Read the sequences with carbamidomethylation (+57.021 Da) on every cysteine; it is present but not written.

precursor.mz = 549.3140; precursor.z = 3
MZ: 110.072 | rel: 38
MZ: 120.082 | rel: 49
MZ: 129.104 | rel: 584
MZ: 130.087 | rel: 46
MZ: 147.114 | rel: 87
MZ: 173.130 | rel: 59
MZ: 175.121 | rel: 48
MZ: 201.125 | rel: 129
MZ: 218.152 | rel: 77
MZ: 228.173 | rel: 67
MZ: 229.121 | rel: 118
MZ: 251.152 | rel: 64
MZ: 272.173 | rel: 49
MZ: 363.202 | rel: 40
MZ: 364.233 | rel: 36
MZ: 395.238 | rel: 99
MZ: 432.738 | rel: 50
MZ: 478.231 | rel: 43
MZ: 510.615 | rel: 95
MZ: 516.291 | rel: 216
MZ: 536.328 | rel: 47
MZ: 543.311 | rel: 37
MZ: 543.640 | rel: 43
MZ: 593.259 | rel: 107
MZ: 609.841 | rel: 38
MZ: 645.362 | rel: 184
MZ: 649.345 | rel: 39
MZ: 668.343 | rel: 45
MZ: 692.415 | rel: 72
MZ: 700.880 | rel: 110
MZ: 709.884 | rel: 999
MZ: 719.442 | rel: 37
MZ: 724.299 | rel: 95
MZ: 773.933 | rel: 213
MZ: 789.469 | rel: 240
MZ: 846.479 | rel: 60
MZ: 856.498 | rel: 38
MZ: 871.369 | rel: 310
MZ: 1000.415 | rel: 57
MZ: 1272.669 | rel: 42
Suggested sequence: VKEAERDVSLTSLAK, probability 99%
Formula: C70H124N20O25
Calculated mass: 1644.9046 Da
Intensity explained: 60%
Backbone bonds with an ion: 7 of 14
Protein: Gem-associated protein 4 (GEMIN4, P57678)
Organism: Homo sapiens
Peak annotations: 709.884 = y13^2+, 129.104 = y1-H2O, 516.291 = y14^3+, 773.933 = y14^2+, 645.362 = y12^2+, 201.125 = y2-NH3, 700.880 = y13-H2O^2+, 147.114 = y1, 218.152 = y2, 228.173 = b2, 130.087 = y1-NH3, 543.640 = precursor-NH3^3+, 649.345 = b12-H2O^2+, 609.841 = y11^2+, 543.311 = precursor-H2O^3+, 719.442 = y7

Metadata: Sample from Homo sapiens. Digestion enzyme: trypsin. Acquired with HCD fragmentation.